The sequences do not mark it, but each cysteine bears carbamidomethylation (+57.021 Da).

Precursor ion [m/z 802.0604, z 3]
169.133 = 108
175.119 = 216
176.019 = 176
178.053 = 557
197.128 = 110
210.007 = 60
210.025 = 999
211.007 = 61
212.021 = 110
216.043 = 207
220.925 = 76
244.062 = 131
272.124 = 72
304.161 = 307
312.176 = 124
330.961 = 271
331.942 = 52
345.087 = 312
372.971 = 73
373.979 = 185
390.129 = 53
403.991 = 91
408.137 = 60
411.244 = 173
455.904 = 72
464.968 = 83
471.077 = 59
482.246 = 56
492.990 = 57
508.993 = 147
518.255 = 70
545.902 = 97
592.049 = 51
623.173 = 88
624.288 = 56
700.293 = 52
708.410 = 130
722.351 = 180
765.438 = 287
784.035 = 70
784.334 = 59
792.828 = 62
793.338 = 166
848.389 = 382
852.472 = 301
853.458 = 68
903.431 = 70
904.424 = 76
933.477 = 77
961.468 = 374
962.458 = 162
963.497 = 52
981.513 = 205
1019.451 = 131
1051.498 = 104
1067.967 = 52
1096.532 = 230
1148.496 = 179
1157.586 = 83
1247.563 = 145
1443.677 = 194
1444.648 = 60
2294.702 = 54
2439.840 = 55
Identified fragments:
- 175.119: y1
- 304.161: y2
- 518.255: y4
- 624.288: y10++
- 722.351: y12++
- 848.389: b8
- 904.424: y7
- 933.477: a9
- 961.468: b9
- 1019.451: y8
- 1148.496: y9
- 1157.586: b11
- 1247.563: y10
- 1443.677: y12
Candidate peptides:
* ARYPSGSEIPVVEDEEKVDER, probability 90%
Precursor mass error: +1.7 ppm
Intensity explained: 26%
Bond coverage: 9 of 20
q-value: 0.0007
Order not shown by the fragments: A1-E8, P10-V11, E15-K17, V18-D19

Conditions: Organism: Mus musculus. The protease here was trypsin. Mass spectrometer: Q Exactive Plus.